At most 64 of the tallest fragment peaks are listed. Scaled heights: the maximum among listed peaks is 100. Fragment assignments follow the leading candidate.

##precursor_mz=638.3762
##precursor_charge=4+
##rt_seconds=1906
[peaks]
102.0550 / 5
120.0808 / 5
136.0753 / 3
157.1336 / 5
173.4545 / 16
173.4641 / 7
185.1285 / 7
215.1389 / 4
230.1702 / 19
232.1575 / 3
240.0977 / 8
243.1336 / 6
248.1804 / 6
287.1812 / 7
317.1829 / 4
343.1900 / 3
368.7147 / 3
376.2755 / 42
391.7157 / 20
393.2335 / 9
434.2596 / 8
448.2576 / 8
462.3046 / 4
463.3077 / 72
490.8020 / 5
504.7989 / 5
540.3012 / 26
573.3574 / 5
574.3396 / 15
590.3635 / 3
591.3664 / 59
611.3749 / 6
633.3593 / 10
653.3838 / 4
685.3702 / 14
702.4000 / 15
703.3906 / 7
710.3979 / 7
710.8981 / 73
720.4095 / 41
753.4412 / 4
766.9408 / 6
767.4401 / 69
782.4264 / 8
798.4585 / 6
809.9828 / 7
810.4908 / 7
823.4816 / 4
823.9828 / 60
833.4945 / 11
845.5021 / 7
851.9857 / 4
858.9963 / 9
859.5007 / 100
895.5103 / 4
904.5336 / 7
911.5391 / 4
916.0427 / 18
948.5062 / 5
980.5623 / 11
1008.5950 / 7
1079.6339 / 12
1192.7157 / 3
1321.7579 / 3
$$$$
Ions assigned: y1 +K(+229.16) 376.2755, y2 +S 463.3077, y2^2+ 232.1575, y3 +Q 591.3664, y4 +E 720.4095, y5 +L 833.4945, y6 +A 904.5336, y15^2+ 1079.6339, b1 +(+229.16)-Y 393.2335, b2 +F 540.3012, b6 948.5062, b7^2+ +K(+229.16) 653.3838, b8^2+ +D 710.8981, b9^2+ +L 767.4401, b10^2+ +L 823.9828, b11^2+ +A 859.5007, b12^2+ +L 916.0427, b13^2+ +E 980.5623, y3-18 573.3574, y3-17 574.3396, y3-18^2+ 287.1812, y4-18 702.4000, a3 611.3749, int LA-28 157.1336, int LA 185.1285, int LE-28 215.1389, int LE 243.1336, int PDK(+229.16)D 685.3702, int PPDK(+229.16)D 782.4264, int PDK(+229.16)DL 798.4585, int PPDK(+229.16)DL 895.5103, int PDK(+229.16)DLL 911.5391, imm. E 102.0550, imm. F 120.0808, imm. Y 136.0753, whole tag 230.1702
Candidate peptides:
#1 (+229.16)-YFVPPDK(+229.16)DLLALEQSK(+229.16) (confidence 99%)
PTMs: a TMT 6/10/11-plex tag on the N-terminus, a TMT 6/10/11-plex tag on K7 and a TMT 6/10/11-plex tag on K16; Formula: C111[13C]12H195N22[15N]3O32; Mass error: +1.7 ppm; Explained intensity: 80%; Cleavages seen: 12 of 15; Source protein: Pyruvate dehydrogenase phosphatase regulatory subunit, mitochondrial (PDPR, Q8NCN5); Location: 484-499; Residues the ladder does not order: V3-D6

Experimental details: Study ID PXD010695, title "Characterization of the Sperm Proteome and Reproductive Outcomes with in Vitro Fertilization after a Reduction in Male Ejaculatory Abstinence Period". Taxon: Homo sapiens. Conditions of this sample: material: sperm from semen; clinical group: normal. Enzyme: trypsin. Acquisition details: instrument Orbitrap Fusion, fragmentation HCD.